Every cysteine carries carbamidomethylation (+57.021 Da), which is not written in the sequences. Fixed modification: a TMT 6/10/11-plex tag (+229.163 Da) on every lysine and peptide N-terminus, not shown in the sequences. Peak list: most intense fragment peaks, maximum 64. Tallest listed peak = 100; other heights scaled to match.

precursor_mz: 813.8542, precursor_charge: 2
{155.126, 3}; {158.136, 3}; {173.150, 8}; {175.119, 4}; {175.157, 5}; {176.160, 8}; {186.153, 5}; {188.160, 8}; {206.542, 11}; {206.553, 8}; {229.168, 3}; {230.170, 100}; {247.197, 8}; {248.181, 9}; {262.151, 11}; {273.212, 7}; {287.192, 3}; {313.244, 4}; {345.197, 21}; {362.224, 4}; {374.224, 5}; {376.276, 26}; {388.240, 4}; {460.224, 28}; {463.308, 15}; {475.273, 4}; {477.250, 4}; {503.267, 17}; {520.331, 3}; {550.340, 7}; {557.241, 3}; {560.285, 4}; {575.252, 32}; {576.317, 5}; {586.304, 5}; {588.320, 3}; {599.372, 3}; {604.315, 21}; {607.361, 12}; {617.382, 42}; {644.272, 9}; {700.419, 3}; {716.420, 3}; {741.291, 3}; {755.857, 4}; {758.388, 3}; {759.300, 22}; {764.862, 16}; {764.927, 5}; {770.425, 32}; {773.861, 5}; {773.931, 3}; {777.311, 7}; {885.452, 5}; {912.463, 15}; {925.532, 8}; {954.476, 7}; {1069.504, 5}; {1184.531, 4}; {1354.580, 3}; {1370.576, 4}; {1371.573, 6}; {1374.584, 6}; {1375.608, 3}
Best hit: DDDS[Phospho]DYGSSK, fairly high
Mods: phosphorylation on S4
Elemental formula: C58[13C]8H102N13[15N]2O30P
Calculated monoisotopic mass: 1625.6864 Da
Mass error: +4.6 ppm
Cleavages seen: 9 of 9
Protein: Nuclear ubiquitous casein and cyclin-dependent kinase substrate 1 (NUCKS1, Q9H1E3)
Position in protein: 141-150
Residues the ladder does not order: none
Ion assignments: y1 376.276; y2 463.308; y3 550.340; y4 607.361; y5 770.425; y6 885.452; b1 345.197; b2 460.224; b3 575.252; y7-98 954.476; y8-98 1069.504; y9-98 1184.531; b3-18 557.241; b4-98 644.272; b5-98 759.300; precursor-98^2 764.862; cleaved tag 230.170

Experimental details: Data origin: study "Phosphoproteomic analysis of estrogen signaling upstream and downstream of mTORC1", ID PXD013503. The sample under study is from Homo sapiens. Sample conditions: strain: MCF-7; material: cells; mixed conditions: estrogen; estrogen plus rapamycin. Instrument: Q Exactive.